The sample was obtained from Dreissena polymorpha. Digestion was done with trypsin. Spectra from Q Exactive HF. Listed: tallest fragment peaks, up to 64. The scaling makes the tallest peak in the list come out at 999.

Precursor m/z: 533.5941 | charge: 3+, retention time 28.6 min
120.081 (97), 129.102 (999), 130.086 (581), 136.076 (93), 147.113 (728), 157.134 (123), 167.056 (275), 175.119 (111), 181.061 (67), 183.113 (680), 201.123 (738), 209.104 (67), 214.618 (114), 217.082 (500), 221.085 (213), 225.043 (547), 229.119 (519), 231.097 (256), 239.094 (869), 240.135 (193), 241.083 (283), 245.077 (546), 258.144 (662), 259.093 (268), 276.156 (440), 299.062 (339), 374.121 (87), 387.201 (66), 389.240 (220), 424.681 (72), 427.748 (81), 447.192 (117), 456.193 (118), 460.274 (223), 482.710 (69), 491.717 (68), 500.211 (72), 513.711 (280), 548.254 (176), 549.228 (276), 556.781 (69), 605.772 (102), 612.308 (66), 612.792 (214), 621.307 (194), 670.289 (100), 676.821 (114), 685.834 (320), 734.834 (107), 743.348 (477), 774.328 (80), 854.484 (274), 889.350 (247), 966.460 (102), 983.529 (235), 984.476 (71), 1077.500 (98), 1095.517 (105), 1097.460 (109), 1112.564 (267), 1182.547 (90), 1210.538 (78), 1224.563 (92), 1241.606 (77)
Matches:
1. LDEEEETRHALEK (almost certain, 99%)
Modifications: none; Monoisotopic mass: 1597.7584 Da; Backbone bonds with an ion: 10 of 12; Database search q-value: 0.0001; Order not shown by the fragments: T7-H9
Marked peaks: 147.11 -> y1 | 276.16 -> y2 | 389.24 -> y3 | 460.27 -> y4 | 854.48 -> y7 | 427.75 -> y7²⁺ | 983.53 -> y8 | 1112.56 -> y9 | 556.78 -> y9²⁺ | 1241.61 -> y10 | 621.31 -> y10²⁺ | 685.83 -> y11²⁺ | 743.35 -> y12²⁺ | 229.12 -> b2 | 1210.54 -> b10 | 605.77 -> b10²⁺ | 129.10 -> y1-H2O | 130.09 -> y1-NH3 | 258.14 -> y2-H2O | 1224.56 -> y10-NH3 | 612.31 -> y10-H2O²⁺ | 612.79 -> y10-NH3²⁺ | 676.82 -> y11-H2O²⁺ | 734.83 -> y12-NH3²⁺ | 201.12 -> a2 | 1182.55 -> a10 | 209.10 -> internal-HA | 217.08 -> internal-DE-CO | 231.10 -> internal-ET | 241.08 -> internal-EE-H2O | 245.08 -> internal-DE | 259.09 -> internal-EE | 374.12 -> internal-DEE | 387.20 -> internal-ETR